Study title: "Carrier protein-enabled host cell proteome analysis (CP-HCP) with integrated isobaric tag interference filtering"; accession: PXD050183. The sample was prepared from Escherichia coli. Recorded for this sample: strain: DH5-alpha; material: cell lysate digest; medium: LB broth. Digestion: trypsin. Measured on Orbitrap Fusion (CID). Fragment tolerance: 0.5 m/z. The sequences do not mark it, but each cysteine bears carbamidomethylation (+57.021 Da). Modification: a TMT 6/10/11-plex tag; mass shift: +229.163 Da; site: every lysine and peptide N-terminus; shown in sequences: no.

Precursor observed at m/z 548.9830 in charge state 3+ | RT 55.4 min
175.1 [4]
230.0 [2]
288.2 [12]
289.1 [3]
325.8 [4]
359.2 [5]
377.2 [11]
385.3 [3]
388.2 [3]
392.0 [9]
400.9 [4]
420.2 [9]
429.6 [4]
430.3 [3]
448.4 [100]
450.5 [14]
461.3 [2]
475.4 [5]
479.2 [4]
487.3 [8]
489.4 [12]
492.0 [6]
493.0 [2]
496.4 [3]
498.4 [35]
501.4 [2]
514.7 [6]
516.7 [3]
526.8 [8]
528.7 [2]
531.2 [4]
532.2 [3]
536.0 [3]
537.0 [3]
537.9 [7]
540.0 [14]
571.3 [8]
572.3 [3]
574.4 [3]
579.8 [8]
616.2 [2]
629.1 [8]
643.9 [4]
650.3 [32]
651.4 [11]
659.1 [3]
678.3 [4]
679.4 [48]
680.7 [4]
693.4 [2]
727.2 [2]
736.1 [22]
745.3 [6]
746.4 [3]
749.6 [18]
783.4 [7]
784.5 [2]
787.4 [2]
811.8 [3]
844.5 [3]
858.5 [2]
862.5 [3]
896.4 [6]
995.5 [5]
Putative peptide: AGVNPDLVYQAIR
Chance of being right: 0.99
Also possible: none
Modified residues: only the fixed ones | Monoisotopic mass: 1643.9198 Da | Cleavages seen: 8 of 12 | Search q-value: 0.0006 | Source protein: 2-hydroxy-3-oxopropionate reductase (garR, P0ABQ2) | Residues: 194-206 | Protein's organism: Escherichia coli | Measured neutral mass: 1643.927 Da | Order not fixed by the main ion series: A1-N4, P5-D6
Explained peaks: 448.4 (b7(2+)); 679.4 (b11(2+)); 498.4 (b8(2+)); 650.3 (y5); 736.1 (b12(2+)); 489.4 (y8(2+) or b8-H2O(2+)); 288.2 (y2); 651.4 (y5+i); 392.0 (b6(2+)); 579.8 (b9(2+)); 571.3 (b4); 487.3 (y4); 537.9 (y9(2+)); 783.4 (b6); 896.4 (b7); 359.2 (y3); 995.5 (b8); 175.1 (y1); 572.3 (b4+i); 862.5 (y7); 784.5 (b6+i)